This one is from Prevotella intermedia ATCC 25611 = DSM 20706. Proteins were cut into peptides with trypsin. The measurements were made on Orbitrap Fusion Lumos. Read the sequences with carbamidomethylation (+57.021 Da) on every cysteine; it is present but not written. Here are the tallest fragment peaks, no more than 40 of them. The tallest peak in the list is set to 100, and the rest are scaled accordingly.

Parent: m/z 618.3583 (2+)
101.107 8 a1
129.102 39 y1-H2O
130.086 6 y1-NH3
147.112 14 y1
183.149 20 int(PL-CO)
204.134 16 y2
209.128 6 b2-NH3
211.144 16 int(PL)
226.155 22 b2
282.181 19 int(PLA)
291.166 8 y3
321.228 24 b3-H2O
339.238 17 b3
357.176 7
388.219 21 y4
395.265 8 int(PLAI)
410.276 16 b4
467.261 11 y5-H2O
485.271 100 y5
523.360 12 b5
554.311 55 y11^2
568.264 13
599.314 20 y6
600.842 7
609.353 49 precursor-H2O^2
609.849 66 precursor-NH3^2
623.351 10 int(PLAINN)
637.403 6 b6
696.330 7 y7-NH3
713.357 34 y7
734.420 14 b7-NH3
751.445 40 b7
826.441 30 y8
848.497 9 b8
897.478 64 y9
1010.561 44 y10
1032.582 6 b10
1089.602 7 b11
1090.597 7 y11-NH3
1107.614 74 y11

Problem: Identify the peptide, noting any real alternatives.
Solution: KPLAINNPPSGK 0.99